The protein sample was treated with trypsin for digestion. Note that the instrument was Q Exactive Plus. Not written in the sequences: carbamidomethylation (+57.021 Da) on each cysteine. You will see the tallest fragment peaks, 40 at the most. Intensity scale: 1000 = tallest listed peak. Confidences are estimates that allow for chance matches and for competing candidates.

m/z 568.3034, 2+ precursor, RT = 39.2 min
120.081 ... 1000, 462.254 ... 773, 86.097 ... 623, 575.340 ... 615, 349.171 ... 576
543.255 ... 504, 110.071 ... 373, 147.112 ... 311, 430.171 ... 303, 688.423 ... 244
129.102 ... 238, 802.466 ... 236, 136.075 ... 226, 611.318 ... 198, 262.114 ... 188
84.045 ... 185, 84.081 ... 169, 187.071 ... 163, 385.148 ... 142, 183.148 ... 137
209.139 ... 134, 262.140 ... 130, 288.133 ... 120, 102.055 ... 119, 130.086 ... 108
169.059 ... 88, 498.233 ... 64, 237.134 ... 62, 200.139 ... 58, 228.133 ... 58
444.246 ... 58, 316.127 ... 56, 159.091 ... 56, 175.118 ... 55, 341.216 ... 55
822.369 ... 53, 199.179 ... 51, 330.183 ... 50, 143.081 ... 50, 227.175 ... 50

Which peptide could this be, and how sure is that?
- EGFNLILSDK: 99%

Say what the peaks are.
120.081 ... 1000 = F immonium, 462.254 ... 773 = y4, 86.097 ... 623 = L/I immonium, 575.340 ... 615 = y5, 349.171 ... 576 = y3
543.255 ... 504 = b5-H2O, 110.071 ... 373 = ?, 147.112 ... 311 = y1, 430.171 ... 303 = b4-H2O, 688.423 ... 244 = y6
129.102 ... 238 = y1-H2O, 802.466 ... 236 = y7, 136.075 ... 226 = ?, 611.318 ... 198 = ?, 262.114 ... 188 = ?
84.045 ... 185 = E-H2O immonium, 84.081 ... 169 = K-NH3 immonium, 187.071 ... 163 = b2, 385.148 ... 142 = ?, 183.148 ... 137 = ?
209.139 ... 134 = ?, 262.140 ... 130 = y2, 288.133 ... 120 = ?, 102.055 ... 119 = a1, 130.086 ... 108 = y1-NH3
169.059 ... 88 = b2-H2O, 498.233 ... 64 = ?, 237.134 ... 62 = ?, 200.139 ... 58 = int NL-CO, 228.133 ... 58 = int NL
444.246 ... 58 = y4-H2O, 316.127 ... 56 = b3-H2O, 159.091 ... 56 = ?, 175.118 ... 55 = ?, 341.216 ... 55 = int NLI
822.369 ... 53 = ?, 199.179 ... 51 = int LI-CO, 330.183 ... 50 = ?, 143.081 ... 50 = ?, 227.175 ... 50 = int LI

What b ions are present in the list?
b2.

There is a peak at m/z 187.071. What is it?
You are looking at b2 at m/z 187.071, which corresponds to the first 2 residues (EG), charge 1+.

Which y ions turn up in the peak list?
y1, y2, y3, y4, y5, y6 and y7.